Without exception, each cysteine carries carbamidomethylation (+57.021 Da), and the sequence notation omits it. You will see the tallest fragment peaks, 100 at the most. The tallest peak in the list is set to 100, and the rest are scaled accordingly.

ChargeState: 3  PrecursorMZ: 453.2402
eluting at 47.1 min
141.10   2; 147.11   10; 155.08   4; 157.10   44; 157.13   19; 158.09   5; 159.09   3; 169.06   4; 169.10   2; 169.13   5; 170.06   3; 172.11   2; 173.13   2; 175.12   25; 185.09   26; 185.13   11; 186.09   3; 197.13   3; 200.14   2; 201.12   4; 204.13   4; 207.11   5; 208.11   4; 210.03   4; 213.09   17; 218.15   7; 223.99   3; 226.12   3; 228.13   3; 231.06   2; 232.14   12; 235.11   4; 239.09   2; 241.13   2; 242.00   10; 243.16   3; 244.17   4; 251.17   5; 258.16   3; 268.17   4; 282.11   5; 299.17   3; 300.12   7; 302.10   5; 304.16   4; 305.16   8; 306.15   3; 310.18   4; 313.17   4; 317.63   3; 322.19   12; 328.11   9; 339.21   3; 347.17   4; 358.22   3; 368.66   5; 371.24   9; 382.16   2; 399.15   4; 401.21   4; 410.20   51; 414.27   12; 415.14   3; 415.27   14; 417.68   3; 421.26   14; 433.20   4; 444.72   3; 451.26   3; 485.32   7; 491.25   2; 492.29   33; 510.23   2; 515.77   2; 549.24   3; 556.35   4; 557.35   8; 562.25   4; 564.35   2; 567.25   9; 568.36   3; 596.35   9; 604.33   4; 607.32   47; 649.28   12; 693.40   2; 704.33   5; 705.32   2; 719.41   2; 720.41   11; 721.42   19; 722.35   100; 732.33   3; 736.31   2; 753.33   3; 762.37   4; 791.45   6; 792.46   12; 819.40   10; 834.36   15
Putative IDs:
#1 TRLPQLSEEER (0.90)
Mods: none
Calculated monoisotopic mass: 1356.6997 Da
Precursor error: -0.7 ppm
Intensity explained: 10%
Bonds covered: 8 of 10
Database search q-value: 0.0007
Protein match: Cytosolic beta-glucosidase (A0A8R2GBU8)
Taxon: Bombyx mori
Order not fixed by the main ion series: T1-R2, P4-Q5
Identified fragments:
175.12 y1
649.28 y5
596.35 b5
371.24 b3
158.09 y1-NH3
762.37 y6
562.25 y4
304.16 y2
433.20 y3
258.16 b2
568.36 a5
241.13 b2-NH3
Further peaks fit a co-eluting peptide: SPDDAVFR/2 at m/z 453.72, with b2 185.09, b3 300.12, y2 322.19, y3 421.26, y4 492.29, y5 607.32, y6 722.35, y7 819.40

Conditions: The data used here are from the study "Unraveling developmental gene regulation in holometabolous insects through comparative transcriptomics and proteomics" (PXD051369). This sample is of Bombyx mori origin. The sample: material: whole animal; time: pupa, day 3 post-pupation; stage: pupa. Proteins were subjected to digestion with trypsin. Fragmentation was carried out by HCD, with Orbitrap Exploris 480 as the instrument.